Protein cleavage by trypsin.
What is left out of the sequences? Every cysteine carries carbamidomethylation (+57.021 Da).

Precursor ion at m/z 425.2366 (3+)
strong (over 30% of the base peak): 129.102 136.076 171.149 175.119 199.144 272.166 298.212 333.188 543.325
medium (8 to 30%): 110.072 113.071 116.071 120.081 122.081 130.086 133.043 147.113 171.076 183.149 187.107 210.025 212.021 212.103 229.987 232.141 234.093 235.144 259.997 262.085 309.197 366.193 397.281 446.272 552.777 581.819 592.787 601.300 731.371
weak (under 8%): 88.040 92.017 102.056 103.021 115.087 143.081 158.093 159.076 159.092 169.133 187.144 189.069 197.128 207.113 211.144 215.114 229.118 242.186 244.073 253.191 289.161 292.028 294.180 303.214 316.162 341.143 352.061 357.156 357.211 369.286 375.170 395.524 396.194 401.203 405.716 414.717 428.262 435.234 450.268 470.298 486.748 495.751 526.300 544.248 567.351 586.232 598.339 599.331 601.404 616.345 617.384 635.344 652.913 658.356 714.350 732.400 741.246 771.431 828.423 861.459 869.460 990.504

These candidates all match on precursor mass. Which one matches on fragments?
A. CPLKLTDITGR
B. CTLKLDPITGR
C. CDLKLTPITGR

B (CTLKLDPITGR). b and y ions matched: 7 for A, 16 for B and 10 for C.

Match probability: 99%
Fragment assignments:
- 88.04: imm(D)
- 133.04: a1
- 158.09: y1-NH3
- 175.12: y1
- 215.11: y2-NH3
- 232.14: y2
- 234.09: a2
- 244.07: b2-H2O
- 262.09: b2
- 272.17: y5^2
- 316.16: y3-NH3
- 333.19: y3
- 357.16: b3-H2O
- 357.21: int KLD
- 366.19: b6^2
- 375.17: b3
- 405.72: b7-H2O^2
- 414.72: b7^2
- 428.26: y4-H2O
- 446.27: y4
- 450.27: y8^2
- 470.30: int LKLD
- 526.30: y5-NH3
- 543.33: y5
- 598.34: b5-H2O
- 616.35: b5
- 658.36: y6
- 714.35: b6-NH3
- 731.37: b6
- 771.43: y7
- 828.42: b7